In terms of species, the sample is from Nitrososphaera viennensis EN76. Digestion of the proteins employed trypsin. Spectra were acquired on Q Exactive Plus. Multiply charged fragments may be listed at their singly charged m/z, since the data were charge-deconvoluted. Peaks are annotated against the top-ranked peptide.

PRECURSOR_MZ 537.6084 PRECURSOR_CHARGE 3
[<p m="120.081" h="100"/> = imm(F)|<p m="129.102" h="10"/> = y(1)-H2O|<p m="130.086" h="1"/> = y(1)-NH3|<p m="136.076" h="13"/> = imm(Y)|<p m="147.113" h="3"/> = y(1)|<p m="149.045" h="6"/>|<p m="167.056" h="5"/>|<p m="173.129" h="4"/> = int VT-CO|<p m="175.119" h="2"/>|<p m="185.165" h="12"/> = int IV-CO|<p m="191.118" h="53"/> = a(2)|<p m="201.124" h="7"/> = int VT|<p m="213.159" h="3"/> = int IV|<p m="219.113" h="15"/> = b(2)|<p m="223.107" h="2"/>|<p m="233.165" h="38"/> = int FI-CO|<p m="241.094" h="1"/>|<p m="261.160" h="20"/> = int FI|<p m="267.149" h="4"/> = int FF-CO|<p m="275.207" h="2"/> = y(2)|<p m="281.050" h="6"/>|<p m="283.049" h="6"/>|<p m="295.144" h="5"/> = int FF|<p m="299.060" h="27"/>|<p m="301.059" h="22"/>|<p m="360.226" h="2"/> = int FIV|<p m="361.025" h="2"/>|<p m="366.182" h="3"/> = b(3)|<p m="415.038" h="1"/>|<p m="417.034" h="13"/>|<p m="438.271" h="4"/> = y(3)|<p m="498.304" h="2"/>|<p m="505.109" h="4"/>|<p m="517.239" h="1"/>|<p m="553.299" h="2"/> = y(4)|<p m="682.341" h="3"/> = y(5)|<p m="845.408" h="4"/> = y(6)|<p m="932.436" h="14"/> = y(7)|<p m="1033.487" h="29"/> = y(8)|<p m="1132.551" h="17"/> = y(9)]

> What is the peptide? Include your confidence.
AFFIVTSYEDYKK
Posterior probability: 99%
Alternatives: none